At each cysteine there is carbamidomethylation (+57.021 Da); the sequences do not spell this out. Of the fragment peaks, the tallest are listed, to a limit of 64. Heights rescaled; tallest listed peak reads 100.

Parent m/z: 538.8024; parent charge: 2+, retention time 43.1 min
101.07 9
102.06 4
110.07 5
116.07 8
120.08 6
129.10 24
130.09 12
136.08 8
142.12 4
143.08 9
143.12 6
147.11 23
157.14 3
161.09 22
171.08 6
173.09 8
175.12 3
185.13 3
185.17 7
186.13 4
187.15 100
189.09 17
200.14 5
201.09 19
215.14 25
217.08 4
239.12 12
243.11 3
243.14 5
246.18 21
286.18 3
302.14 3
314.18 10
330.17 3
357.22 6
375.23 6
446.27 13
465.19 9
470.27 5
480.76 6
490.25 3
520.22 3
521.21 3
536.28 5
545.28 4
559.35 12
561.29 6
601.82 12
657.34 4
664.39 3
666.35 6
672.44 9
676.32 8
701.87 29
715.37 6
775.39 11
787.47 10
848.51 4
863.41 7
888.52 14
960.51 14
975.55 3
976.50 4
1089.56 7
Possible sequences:
#1 TSTDLIAEVK, 99%
Modified residues: none | Formula: C46H81N11O18 | Calculated mass: 1075.5761 Da | Matched intensity: 34% | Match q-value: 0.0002 | Source protein: Carbamate kinase (arcC, A0AAW9K080) | Species: Carnobacterium maltaromaticum | Neutral mass: 1075.590 Da
Fragment ions:
101.07 9 n/a
102.06 4 imm. E
110.07 5 n/a
116.07 8 n/a
120.08 6 n/a
129.10 24 y1-H2O
130.09 12 y1-NH3
136.08 8 n/a
142.12 4 n/a
143.08 9 n/a
143.12 6 n/a
147.11 23 y1
157.14 3 n/a
161.09 22 a2
171.08 6 b2-H2O
173.09 8 n/a
175.12 3 n/a
185.13 3 n/a
185.17 7 n/a
186.13 4 n/a
187.15 100 n/a
189.09 17 b2
200.14 5 n/a
201.09 19 n/a
215.14 25 n/a
217.08 4 n/a
239.12 12 n/a
243.11 3 n/a
243.14 5 n/a
246.18 21 y2
286.18 3 n/a
302.14 3 n/a
314.18 10 int(IAE)
330.17 3 int(TDL)
357.22 6 y3-H2O
375.23 6 y3
446.27 13 y4
465.19 9 n/a
470.27 5 n/a
480.76 6 n/a
490.25 3 n/a
520.22 3 n/a
521.21 3 n/a
536.28 5 n/a
545.28 4 n/a
559.35 12 y5
561.29 6 n/a
601.82 12 n/a
657.34 4 n/a
664.39 3 n/a
666.35 6 n/a
672.44 9 y6
676.32 8 n/a
701.87 29 n/a
715.37 6 n/a
775.39 11 n/a
787.47 10 y7
848.51 4 n/a
863.41 7 n/a
888.52 14 y8
960.51 14 n/a
975.55 3 y9
976.50 4 n/a
1089.56 7 n/a
Further peaks fit a co-eluting peptide: TLAELEGKVDADEVK (3+, m/z 539.62): b2 215.14, b3 286.18, y4 490.25, y6 676.32, y7 775.39, y9 960.51, y10 1089.56

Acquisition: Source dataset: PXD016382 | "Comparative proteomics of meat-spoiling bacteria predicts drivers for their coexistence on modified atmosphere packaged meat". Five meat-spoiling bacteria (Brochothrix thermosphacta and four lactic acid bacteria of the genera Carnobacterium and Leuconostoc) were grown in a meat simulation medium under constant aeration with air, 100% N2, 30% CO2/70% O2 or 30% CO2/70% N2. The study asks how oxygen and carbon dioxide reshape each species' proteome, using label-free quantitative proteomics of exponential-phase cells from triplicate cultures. Experimental condition: material: bacterial cells; medium: meat simulation medium; time: exponential growth phase. Proteolytic enzyme: trypsin. Fragment spectra were generated by HCD and measured on Q Exactive HF-X.